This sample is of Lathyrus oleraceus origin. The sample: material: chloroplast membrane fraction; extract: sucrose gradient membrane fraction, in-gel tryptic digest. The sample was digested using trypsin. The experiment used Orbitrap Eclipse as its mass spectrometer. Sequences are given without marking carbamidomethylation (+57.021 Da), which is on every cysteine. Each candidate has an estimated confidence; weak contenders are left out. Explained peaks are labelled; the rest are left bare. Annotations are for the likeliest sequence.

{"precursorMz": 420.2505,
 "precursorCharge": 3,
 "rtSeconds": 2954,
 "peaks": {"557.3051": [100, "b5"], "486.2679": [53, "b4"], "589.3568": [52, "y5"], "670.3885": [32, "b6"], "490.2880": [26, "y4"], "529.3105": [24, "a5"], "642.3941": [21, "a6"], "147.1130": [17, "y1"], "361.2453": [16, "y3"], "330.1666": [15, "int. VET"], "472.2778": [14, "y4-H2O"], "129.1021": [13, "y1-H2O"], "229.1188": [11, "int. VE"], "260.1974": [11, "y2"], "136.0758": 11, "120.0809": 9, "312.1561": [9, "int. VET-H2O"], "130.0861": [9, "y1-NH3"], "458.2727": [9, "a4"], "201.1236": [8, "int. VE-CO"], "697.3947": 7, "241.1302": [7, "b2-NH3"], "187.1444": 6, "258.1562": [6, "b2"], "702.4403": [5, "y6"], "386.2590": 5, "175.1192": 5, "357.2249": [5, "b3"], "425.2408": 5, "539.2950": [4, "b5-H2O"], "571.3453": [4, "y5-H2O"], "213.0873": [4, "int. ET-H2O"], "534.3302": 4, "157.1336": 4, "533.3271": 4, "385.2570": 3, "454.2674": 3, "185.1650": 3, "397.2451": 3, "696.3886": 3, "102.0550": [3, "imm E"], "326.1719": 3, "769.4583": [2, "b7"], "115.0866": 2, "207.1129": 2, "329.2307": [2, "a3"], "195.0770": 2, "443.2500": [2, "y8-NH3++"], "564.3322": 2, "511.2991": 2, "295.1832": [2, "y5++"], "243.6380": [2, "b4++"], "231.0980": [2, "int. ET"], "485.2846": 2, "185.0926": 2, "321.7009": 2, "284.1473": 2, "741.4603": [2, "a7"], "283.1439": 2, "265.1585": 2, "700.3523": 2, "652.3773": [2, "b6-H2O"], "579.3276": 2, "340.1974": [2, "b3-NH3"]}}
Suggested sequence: TRVEAIVETIK
Probability correct: 99%
Modifications: none
Formula: C55H99N15O18
Theoretical neutral mass: 1257.7293 Da
Precursor mass error: +0.3 ppm
Bond coverage: 9 of 10
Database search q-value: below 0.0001